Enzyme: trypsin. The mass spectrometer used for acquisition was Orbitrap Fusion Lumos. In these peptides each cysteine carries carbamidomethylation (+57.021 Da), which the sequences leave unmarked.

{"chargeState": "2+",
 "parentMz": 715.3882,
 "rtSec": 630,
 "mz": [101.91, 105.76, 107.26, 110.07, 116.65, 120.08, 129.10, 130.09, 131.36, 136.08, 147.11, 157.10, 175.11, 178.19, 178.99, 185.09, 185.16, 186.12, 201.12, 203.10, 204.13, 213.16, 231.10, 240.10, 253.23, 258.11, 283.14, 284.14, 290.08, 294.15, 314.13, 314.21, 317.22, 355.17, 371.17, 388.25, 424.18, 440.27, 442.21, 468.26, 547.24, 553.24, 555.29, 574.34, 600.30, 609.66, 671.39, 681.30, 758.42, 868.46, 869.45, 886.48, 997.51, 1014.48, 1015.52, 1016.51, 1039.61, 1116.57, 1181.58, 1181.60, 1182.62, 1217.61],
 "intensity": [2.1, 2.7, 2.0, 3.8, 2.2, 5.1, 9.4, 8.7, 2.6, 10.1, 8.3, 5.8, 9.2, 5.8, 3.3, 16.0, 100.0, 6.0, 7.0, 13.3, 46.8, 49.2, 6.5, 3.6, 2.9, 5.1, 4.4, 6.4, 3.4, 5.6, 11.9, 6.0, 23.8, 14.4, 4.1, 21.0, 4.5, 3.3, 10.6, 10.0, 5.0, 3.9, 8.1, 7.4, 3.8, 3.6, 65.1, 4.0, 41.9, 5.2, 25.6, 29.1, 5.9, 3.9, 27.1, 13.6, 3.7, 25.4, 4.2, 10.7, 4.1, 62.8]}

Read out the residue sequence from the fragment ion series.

Given a precursor m/z of 715.3882 and a charge of 2+, the neutral mass equals 1428.762 Da.

y ladder as read from the C-terminus, with water plus a proton (19.018) as the base:
y1 147.11: +128.09 = K
y2 204.13: +57.02 = G
y3 317.22: +113.09 = L/I
y4 388.25: +71.03 = A
y5 574.34: +186.09 = W
y6 671.39: +97.05 = P
y7 758.42: +87.03 = S
y8 886.48: +128.06 = Q
y9 1015.52: +129.04 = E
y10 1116.57: +101.05 = T
y11 1217.61: +101.04 = T
Final y -> MH+: 212.16 = a gap, perhaps L/I + V

Beginning at a proton (1.007), read the b ions from the N-terminus:
b2 213.16: +212.15 = a gap, perhaps L/I + V
b3 314.21: +101.05 = T

That gives {212.15}TTEQSPWALGK; these steps do not settle the rest. Mass does not tell L from I, so L stands for either.

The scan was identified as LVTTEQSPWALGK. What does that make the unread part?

212.15: LV, 212.152 by calculation
Whole peptide: calculated 1428.761 Da, measured 1428.762.

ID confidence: 99%
Matched peaks:
mz,ion
185.16,a2
671.39,y6
1217.61,y11
213.16,b2
204.13,y2
758.42,y7
886.48,y8
1015.52,y9
869.45,y8-NH3
1116.57,y10
317.22,y3
388.25,y4
185.09,internal-SP
355.17,internal-PWA
203.10,internal-TT
442.21,internal-SPWA
468.26,internal-PWAL
129.10,y1-H2O
175.11,internal-TT-CO
130.09,y1-NH3
147.11,y1
574.34,y5
201.12,internal-VT
231.10,internal-TE
284.14,internal-PW
314.21,b3
186.12,y2-H2O
997.51,y9-H2O
157.10,internal-SP-CO
868.46,y8-H2O
258.11,internal-EQ
371.17,internal-SPW
600.30,y11-H2O++
240.10,internal-EQ-H2O